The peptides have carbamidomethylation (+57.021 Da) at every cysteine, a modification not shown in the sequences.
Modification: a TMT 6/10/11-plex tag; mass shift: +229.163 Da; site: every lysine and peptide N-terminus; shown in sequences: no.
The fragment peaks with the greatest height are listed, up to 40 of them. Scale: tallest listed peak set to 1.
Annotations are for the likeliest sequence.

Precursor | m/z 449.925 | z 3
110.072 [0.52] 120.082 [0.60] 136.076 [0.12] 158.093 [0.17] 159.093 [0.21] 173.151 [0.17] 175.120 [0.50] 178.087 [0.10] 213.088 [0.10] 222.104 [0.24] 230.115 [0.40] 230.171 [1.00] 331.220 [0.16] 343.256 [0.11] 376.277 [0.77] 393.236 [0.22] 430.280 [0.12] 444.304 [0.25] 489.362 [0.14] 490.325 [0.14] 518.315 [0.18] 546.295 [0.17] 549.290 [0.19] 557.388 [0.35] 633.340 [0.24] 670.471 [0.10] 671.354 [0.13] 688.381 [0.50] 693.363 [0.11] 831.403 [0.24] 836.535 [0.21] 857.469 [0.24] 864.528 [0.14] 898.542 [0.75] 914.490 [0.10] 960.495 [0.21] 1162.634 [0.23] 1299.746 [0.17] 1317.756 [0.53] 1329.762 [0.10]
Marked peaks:
  175.120 y1 +R
  430.280 y4 +AAL
  914.490 y9
  549.290 b3 +GFD
  158.093 y1-NH3
  120.082 immonium F
  230.171 intact tag
Best match: GFDAGQIAALR (90%)
Mods: only the fixed ones
Protein match: Acyl-[acyl-carrier-protein]--UDP-N-acetylglucosamine O-acyltransferase (lpxA, Q0KA28)
Taxon: Cupriavidus necator
Observed mass: 1346.753 Da
Order not shown by the fragments: G1-F2, A4-I7, A8-L10

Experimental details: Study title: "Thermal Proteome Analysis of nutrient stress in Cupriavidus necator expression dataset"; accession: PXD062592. The sample is from Cupriavidus necator H16. Recorded for this sample: strain: H16; material: cells. Digestion enzyme: trypsin. Instrument = Q Exactive. Fragment m/z values are singly charged equivalents where a charge could be assigned, and as recorded otherwise.